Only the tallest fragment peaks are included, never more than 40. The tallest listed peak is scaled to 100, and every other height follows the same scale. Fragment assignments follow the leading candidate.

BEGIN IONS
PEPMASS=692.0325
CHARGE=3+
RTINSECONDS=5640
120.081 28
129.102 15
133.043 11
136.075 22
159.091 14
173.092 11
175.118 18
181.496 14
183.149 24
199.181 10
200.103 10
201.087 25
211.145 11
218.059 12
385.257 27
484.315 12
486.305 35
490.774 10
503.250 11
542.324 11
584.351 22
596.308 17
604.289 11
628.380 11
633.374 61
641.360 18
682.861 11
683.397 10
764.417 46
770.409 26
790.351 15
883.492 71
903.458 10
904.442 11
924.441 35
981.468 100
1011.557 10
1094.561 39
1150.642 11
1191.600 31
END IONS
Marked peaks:
120.081: imm F
133.043: imm C(cam)
173.092: a2
175.118: y1
183.149: internal-LP-CO
200.103: internal-AQ
201.087: b2
211.145: internal-LP
218.059: internal-GC(+57.02)
385.257: y3
484.315: internal-KIEL
486.305: y4
490.774: b9(2+)
596.308: y10(2+)
633.374: y5
641.360: b6
764.417: y6
770.409: b7
883.492: b8
924.441: y7
981.468: y8
1094.561: y9
1150.642: b11
1191.600: y10
Best hit: AEAQKIELPLGC(+57.02)MFTPLR
P(correct): 99%
Could also be: none
PTMs: carbamidomethylation on C12
Matched intensity: 77%
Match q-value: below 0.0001
Source protein: Protein transport protein SEC23 (TGME49_291680, A0A125YTJ1)
Species: Toxoplasma gondii
Residues the ladder does not order: A1-E2, A3-I6, P16-L17

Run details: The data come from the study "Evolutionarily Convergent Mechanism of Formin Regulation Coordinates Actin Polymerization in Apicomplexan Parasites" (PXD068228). The sample comes from Toxoplasma gondii ME49. Experimental condition: strain: ME49; extract: in-gel tryptic digest. The proteins had been digested by trypsin. The mass spectrometer was Orbitrap Eclipse.